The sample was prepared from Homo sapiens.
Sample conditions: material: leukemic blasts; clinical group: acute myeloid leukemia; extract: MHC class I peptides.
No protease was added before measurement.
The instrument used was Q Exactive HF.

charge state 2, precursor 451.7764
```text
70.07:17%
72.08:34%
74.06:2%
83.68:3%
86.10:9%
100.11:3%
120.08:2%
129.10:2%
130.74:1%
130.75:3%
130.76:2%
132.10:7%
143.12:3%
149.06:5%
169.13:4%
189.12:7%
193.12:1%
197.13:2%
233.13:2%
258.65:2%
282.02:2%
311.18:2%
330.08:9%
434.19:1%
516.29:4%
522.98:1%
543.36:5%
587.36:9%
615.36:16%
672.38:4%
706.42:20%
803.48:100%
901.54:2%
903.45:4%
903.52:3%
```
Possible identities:
#1 VPYRVVGL: 99%
Bonds covered: 7 of 7; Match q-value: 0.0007; Residues whose order the peaks leave open: none
Peak assignments:
immonium P 70.07
immonium V 72.08
immonium L/I 86.10
y1 132.10
a2 169.13
y2 189.12
b2 197.13
b4^2+ 258.65
b4 516.29
y5 543.36
a5 587.36
b5 615.36
PYRVVG internal 672.38
y6 706.42
y7 803.48